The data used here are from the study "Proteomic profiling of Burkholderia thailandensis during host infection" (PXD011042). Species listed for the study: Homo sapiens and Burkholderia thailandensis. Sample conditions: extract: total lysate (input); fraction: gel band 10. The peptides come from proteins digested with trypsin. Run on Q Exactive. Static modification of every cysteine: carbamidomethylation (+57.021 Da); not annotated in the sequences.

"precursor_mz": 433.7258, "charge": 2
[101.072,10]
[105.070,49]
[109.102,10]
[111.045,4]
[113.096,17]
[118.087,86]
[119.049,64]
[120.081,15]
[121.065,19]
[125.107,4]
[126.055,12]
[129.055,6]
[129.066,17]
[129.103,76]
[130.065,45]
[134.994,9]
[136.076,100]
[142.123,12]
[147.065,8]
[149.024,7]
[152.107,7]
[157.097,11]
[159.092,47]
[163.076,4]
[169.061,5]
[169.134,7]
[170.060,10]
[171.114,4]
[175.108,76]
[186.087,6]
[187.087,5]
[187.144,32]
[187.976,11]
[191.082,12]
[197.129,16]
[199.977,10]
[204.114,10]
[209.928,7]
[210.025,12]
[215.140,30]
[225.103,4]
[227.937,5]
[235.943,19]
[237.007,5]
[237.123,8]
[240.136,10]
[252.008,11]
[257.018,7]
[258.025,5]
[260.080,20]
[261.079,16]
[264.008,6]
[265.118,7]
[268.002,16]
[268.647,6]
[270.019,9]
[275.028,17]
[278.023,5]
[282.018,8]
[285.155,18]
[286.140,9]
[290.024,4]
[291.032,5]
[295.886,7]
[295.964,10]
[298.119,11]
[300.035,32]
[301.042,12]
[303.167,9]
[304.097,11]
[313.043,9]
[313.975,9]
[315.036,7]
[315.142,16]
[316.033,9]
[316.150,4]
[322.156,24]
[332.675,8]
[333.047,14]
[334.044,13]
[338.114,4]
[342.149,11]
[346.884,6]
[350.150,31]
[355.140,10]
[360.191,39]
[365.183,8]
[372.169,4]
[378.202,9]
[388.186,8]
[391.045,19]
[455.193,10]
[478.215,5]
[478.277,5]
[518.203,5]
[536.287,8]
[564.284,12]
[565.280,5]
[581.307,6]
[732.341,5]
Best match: LTYWQGV [98%]
Calculated mass: 865.4334 Da
Intensity explained: 34%
Bond coverage: 5 of 6
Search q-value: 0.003
Precursor neutral mass: 865.437 Da
Assigned peaks: 118.09 = y1, 175.11 = y2, 303.17 = y3, 215.14 = b2, 378.20 = b3, 564.28 = b4, 157.10 = y2-H2O, 285.16 = y3-H2O, 286.14 = y3-NH3, 197.13 = b2-H2O, 360.19 = b3-H2O, 732.34 = b6-NH3, 187.14 = a2, 536.29 = a4, 372.17 = internal WQG, 101.07 = imm Q, 136.08 = imm Y, 159.09 = imm W